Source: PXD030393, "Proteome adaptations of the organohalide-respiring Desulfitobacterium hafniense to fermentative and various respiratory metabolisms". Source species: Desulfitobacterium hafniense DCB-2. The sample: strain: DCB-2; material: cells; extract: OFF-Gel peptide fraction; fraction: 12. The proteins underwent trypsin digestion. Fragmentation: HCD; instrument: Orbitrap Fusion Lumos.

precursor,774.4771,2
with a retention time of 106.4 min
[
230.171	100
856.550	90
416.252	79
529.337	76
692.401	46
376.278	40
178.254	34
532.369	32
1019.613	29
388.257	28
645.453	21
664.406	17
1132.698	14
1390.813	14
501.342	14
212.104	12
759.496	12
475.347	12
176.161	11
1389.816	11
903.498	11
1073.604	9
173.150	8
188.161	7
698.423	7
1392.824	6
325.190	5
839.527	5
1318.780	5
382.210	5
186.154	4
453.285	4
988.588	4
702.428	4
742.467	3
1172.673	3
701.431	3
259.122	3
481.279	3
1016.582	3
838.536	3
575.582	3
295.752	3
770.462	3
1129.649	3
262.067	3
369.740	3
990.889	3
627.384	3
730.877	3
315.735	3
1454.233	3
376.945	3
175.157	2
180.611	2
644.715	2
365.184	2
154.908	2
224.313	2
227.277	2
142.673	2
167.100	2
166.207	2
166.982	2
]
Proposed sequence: (+229.16)-WLYPNLGVK(+229.16), 0.99
Modified residues: a TMT 6/10/11-plex tag on the N-terminus and a TMT 6/10/11-plex tag on K9
Formula: C70[13C]8H120N14[15N]2O16
Monoisotopic mass: 1546.9277 Da
Mass error: +7.7 ppm
Explained intensity: 79%
Bond coverage: 8 of 8
Protein: Putative gluconeogenesis factor (Dhaf_4721, B8FXW5)
Taxon: Desulfitobacterium hafniense
Measured neutral mass: 1546.940 Da
Order not shown by the fragments: none
Annotation:
212.104: int PN
230.171: whole tag
325.190: int PNL
376.278: y(1)
382.210: int PNLG
388.257: a(1)
416.252: b(1)
475.347: y(2)
481.279: int PNLGV
501.342: a(2)
529.337: b(2)
532.369: y(3)
645.453: y(4)
664.406: a(3)
692.401: b(3)
742.467: y(5)-NH3
759.496: y(5)
839.527: y(6)-NH3
856.550: y(6)
903.498: b(5)
988.588: a(6)
1016.582: b(6)
1019.613: y(7)
1073.604: b(7)
1132.698: y(8)
1172.673: b(8)